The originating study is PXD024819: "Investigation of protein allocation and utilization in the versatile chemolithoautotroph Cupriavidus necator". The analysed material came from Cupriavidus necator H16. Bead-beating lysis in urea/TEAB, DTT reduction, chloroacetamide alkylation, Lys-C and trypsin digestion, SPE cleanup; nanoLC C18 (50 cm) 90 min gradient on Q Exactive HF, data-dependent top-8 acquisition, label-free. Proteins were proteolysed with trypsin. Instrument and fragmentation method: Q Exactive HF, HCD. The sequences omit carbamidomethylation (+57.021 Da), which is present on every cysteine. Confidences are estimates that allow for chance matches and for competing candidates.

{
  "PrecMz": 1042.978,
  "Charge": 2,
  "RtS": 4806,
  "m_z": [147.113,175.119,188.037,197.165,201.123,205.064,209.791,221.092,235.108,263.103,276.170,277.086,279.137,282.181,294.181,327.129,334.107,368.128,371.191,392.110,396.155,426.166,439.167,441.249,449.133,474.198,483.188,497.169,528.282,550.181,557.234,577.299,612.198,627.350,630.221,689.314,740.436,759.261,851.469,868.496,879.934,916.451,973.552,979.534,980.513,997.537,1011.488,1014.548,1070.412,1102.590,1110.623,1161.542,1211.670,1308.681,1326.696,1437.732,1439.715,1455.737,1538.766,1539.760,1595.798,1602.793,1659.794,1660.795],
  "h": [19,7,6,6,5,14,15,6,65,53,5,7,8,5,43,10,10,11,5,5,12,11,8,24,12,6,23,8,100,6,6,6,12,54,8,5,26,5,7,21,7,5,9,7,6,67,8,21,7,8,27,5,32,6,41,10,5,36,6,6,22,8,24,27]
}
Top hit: DFYGM[Oxidation]EDTIEQIVSFFK - 0.99
Mods: oxidation on M5
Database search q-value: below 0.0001
Species: Cupriavidus necator
Observed mass: 2083.941 Da
Residues the ladder does not order: D1-F2
Interpreted peaks: [(147.113, "y1"), (205.064, "GM[Oxidation] internal"), (221.092, "YG internal"), (235.108, "a2"), (263.103, "b2"), (276.170, "y2-H2O"), (277.086, "M[Oxidation]E internal"), (294.181, "y2"), (334.107, "GM[Oxidation]E internal"), (368.128, "YGM[Oxidation] internal"), (371.191, "IEQ internal"), (392.110, "M[Oxidation]ED internal"), (426.166, "b3"), (441.249, "y3"), (449.133, "GM[Oxidation]ED internal"), (483.188, "b4"), (497.169, "YGM[Oxidation]E internal"), (528.282, "y4"), (627.350, "y5"), (630.221, "b5"), (740.436, "y6"), (759.261, "b6"), (851.469, "y7-NH3"), (868.496, "y7"), (979.534, "y8-H2O"), (980.513, "y8-NH3"), (997.537, "y8"), (1070.412, "b9-H2O"), (1110.623, "y9"), (1211.670, "y10"), (1308.681, "y11-H2O"), (1326.696, "y11"), (1437.732, "y12-H2O"), (1455.737, "y12"), (1538.766, "y13-CH4SO"), (1539.760, "y13-CH4SO 13C"), (1595.798, "y14-CH4SO"), (1659.794, "y14"), (1660.795, "y14 13C")]